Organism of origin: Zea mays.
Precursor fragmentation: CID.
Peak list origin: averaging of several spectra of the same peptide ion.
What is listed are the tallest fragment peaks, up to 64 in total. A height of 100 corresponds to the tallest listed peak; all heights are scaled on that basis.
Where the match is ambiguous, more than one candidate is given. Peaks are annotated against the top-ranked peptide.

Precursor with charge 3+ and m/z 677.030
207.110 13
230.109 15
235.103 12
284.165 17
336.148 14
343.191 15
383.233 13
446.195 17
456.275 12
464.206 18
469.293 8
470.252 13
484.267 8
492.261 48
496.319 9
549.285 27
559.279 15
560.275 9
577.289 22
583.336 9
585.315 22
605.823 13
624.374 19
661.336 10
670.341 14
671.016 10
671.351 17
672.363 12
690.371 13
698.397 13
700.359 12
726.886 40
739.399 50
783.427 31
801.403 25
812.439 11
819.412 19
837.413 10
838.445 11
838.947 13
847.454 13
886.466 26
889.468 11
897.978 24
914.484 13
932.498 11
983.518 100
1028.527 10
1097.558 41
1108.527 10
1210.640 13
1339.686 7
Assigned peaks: 284.165 y2 +HK, 383.233 y3 +V, 496.319 y4 +I, 624.374 y5 +Q, 739.399 y6 +D, 886.466 y7 +F, 983.518 y8 +P, 492.261 y8++, 1097.558 y9 +N, 549.285 y9++, 1210.640 y10 +I, 605.823 y10++, 1339.686 y11 +E, 670.341 y11++, 726.886 y12++ +L, 783.427 y13++ +I, 847.454 y14++ +Q, 897.978 y15++ +T, 235.103 b2 +AY, 336.148 b3 +T, 464.206 b4 +Q, 577.289 b5 +I, 690.371 b6 +L, 819.412 b7 +E, 932.498 b8 +I, 661.336 y11-H2O++, 838.445 y14-H2O++, 838.947 y14-NH3++, 889.468 y15-NH3++, 446.195 b4-H2O, 559.279 b5-H2O, 672.363 b6-H2O, 801.403 b7-H2O, 914.484 b8-H2O, 1028.527 b9-H2O, 207.110 a2, 671.016 precursor-H2O+++, 671.351 precursor-NH3+++, 230.109 int TQ, 343.191 int TQI, 456.275 int TQIL, 469.293 int ILEI, 470.252 int LEIN, 484.267 int QILE, 700.359 int PFDQIV, 560.275 b5-H2O isotope
Shortlist:
* AYTQILEINPFDQIVHK (99%)
PTMs: none
Elemental formula: C94H145N23O27
Monoisotopic mass: 2028.0680 Da
Matched intensity: 92%
Cleavages seen: 14 of 16
Stretches of unproven order: A1-Y2, H16-K17